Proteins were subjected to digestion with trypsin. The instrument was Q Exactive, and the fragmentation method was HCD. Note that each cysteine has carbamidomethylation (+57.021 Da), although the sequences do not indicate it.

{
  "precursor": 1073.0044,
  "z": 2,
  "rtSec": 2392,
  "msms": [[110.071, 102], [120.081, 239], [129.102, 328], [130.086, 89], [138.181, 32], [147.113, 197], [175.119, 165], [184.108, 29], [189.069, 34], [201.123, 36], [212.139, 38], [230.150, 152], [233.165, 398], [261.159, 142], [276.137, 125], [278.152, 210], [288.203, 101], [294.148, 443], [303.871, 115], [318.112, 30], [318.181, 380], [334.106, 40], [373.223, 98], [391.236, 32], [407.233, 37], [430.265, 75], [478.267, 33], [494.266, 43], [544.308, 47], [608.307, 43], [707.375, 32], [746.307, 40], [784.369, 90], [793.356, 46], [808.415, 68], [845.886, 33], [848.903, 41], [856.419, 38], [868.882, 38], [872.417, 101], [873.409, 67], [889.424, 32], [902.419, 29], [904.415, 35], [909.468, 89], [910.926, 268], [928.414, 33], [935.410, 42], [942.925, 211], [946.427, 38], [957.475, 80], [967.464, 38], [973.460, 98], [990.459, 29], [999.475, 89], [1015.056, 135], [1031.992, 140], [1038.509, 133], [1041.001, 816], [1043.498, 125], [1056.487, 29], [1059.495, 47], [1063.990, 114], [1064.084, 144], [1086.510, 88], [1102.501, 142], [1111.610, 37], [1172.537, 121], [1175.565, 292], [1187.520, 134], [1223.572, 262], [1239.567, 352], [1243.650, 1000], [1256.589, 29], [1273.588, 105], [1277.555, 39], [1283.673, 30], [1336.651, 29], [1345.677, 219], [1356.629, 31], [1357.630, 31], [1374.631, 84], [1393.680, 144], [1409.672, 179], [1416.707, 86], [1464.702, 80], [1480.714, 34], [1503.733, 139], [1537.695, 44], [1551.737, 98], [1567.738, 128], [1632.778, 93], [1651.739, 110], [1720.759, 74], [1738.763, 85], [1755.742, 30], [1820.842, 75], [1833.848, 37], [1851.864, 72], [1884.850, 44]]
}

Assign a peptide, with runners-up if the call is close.
FIGMESAGIHETTYNSIM[Oxidation]K
Probability: 0.99

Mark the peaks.
110.071 imm. H; 120.081 imm. F; 129.102 y1-H2O; 130.086 y1-NH3; 147.113 y1; 230.150 y2-CH4SO; 233.165 a2; 261.159 b2; 276.137 y2-H2O; 294.148 y2; 318.112 GME internal; 318.181 b3; 407.233 y3; 430.265 y4-CH4SO; 494.266 y4; 544.308 y5-CH4SO; 608.307 y5; 707.375 y6-CH4SO; 784.369 y14++; 793.356 b8; 808.415 y7-CH4SO; 848.903 y15++; 872.417 y7; 909.468 y8-CH4SO; 910.926 y17-CH4SO++; 942.925 y17++; 967.464 y18-CH4SO++; 973.460 y8; 990.459 y18-H2O++; 999.475 y18++; 1038.509 y9-CH4SO; 1041.001 precursor-CH4SO++; 1043.498 b10; 1063.990 precursor-H2O++; 1102.501 y9; 1172.537 b11; 1175.565 y10-CH4SO; 1239.567 y10; 1273.588 b12; 1345.677 y12-CH4SO; 1356.629 b13-H2O; 1357.630 b13-H2O isotope; 1374.631 b13; 1409.672 y12; 1416.707 y13-CH4SO; 1480.714 y13; 1503.733 y14-CH4SO; 1537.695 b14; 1567.738 y14; 1632.778 y15-CH4SO; 1651.739 b15; 1720.759 b16-H2O; 1738.763 b16; 1820.842 y17-CH4SO; 1833.848 b17-H2O; 1851.864 b17; 1884.850 y17

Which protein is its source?
Actin, alpha skeletal muscle (ACTA1, P68133), residues 268 to 286; it is shared, with other genes numbering 3.

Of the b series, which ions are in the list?
b2, b3, b8, b10, b11, b12, b13, b14, b15, b16 and b17.